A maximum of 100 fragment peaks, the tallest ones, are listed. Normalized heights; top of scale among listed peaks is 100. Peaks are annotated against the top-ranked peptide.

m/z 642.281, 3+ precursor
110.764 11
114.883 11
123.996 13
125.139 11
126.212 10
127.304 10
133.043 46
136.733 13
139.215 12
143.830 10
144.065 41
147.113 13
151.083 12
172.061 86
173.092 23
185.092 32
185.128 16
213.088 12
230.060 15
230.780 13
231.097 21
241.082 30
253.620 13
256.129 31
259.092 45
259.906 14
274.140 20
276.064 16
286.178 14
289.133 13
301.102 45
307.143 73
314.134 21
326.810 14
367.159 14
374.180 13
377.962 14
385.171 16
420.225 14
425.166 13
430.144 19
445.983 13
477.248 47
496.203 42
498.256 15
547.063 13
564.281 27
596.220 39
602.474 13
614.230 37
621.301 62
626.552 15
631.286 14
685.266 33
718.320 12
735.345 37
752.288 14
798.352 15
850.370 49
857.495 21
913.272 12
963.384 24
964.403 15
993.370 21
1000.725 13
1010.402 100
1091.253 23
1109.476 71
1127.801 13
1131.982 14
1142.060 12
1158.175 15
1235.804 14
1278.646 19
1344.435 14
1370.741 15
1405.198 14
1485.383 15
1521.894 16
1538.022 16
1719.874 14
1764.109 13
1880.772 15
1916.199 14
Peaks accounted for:
m/z 147.113: y1
m/z 307.143: y2
m/z 420.225: y3
m/z 477.248: y4
m/z 564.281: y5
m/z 621.301: y6
m/z 735.345: y7
m/z 850.370: y8
m/z 1010.402: y9
m/z 1109.476: y10
m/z 172.061: b1
m/z 301.102: b2
m/z 430.144: b3
m/z 289.133: y2-H2O
m/z 718.320: y7-NH3
m/z 993.370: y9-NH3
m/z 614.230: b5-H2O
m/z 685.266: b6-H2O
m/z 798.352: b7-H2O
m/z 144.065: a1
m/z 173.092: int TA
m/z 185.128: int AL
m/z 213.088: int ET-H2O
m/z 231.097: int ET
m/z 241.082: int EE-H2O
m/z 256.129: int TTA-H2O
m/z 259.092: int EE
m/z 274.140: int TTA
m/z 276.064: int C(cam)D
m/z 286.178: int TAL
m/z 133.043: immonium C(cam)
Top hit: (ac)-EEETTALVC(cam)DNGSGLC(cam)K - 99%
Mods: acetylation on the N-terminus, carbamidomethylation on C9 and carbamidomethylation on C16
Formula: C76H125N21O33S2
Matched intensity: 57%
Cleavages seen: 13 of 16
Measured neutral mass: 1923.821 Da

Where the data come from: Taxonomy: Homo sapiens. Experimental condition: clinical group: histologically normal; time: adult; material: colon; extract: basic reversed-phase peptide fractionation; method: basic reversed-phase fractionation, LTQ Orbitrap Elite; fraction: 18. Acquired with HCD fragmentation.